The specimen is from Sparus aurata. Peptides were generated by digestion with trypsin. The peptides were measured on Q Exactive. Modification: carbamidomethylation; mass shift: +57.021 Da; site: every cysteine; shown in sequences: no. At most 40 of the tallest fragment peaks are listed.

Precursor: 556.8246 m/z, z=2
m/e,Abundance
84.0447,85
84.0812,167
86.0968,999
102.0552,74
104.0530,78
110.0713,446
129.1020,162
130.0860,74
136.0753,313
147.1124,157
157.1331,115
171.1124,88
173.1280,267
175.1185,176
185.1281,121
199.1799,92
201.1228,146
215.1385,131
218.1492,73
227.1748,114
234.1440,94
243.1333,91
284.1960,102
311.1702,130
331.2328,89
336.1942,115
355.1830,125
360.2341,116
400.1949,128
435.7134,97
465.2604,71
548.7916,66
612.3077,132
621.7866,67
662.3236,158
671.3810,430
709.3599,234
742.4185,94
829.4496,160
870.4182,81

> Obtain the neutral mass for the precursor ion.
In daltons, 1111.635, from (m/z − 1.00728) × 2.

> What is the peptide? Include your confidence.
1. LGLSAPVDGRK (99%)

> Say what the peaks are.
{"imm K-NH3": 84.0812, "imm L/I": 86.0968, "y1-H2O+": 129.1020, "y1-NH3+": 130.0860, "y1+": 147.1124, "b2+": 171.1124, "b3+": 284.1960, "y6++": 336.1942, "y3+": 360.2341, "y6+": 671.3810, "y7+": 742.4185, "y8+": 829.4496}